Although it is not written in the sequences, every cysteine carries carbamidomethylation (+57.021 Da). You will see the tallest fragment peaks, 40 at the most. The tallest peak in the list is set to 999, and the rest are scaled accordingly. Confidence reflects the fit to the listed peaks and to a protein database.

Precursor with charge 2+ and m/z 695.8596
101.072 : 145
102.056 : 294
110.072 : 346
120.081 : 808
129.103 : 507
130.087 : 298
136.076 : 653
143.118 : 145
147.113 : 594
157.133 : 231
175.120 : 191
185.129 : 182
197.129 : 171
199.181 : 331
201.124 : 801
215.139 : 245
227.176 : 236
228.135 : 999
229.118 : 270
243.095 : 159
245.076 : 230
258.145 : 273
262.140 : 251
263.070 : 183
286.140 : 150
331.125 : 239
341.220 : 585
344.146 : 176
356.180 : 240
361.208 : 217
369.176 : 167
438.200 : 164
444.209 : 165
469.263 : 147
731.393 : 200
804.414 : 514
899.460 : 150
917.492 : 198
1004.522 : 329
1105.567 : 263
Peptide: N[Deamidated]GLTSISQDIVDK (prob. 95%)
Modified residues: deamidation on N1; Calculated mass: 1389.6987 Da; Mass error: +4.2 ppm; Species: Caenorhabditis elegans; Neutral mass: 1389.705 Da
Fragment assignments: 147.113 = y1 | 804.414 = y7 | 129.103 = y1-H2O | 1004.522 = y9 | 130.087 = y1-NH3 | 258.145 = a3 | 1105.567 = y10 | 262.140 = y2 | 331.125 = SQD internal | 361.208 = y3 | 917.492 = y8 | 369.176 = b4-H2O | 444.209 = ISQD internal | 286.140 = b3 | 101.072 = immonium Q

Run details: The study covers Caenorhabditis elegans and Homo sapiens. The enzyme used for digestion was trypsin. Instrument used: Q Exactive HF. Fragmentation used: HCD.